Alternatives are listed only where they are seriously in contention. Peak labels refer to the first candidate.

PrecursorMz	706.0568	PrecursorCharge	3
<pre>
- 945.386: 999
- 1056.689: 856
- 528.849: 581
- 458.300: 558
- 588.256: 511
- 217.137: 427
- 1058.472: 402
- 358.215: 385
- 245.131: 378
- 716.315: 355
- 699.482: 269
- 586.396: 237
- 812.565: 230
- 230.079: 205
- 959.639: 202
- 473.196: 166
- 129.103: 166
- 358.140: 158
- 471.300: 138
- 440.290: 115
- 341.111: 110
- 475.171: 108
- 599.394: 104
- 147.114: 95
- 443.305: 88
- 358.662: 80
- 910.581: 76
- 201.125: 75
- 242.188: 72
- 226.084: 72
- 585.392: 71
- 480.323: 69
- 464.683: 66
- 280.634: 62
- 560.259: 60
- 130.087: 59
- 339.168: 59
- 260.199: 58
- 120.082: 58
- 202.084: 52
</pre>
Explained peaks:
y9: 1056.689
y9^2: 528.849
y4: 458.300
internal LPF: 358.215
y6: 699.482
y5: 586.396
y7: 812.565
y8: 959.639
y1-H2O: 129.103
internal LPFI: 471.300
y4-H2O: 440.290
internal PFILK: 599.394
y1: 147.114
y2-H2O: 242.188
y10^2: 585.392
y8^2: 480.323
y1-NH3: 130.087
y2: 260.199
imm. F: 120.082
Assignment: M(ox)IC(cam)SIPDNLPFILKPTLK (strong, 90%)
Monoisotopic mass: 2115.1472 Da | Explained intensity: 49% | Bonds covered: 9 of 17 | Protein: Protocadherin beta-4 (PCDHB4, Q9Y5E5) | Order not fixed by the main ion series: M1-N8, P15-T16

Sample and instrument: This sample is of Homo sapiens origin. enzyme=trypsin. Fragmentation was carried out by HCD.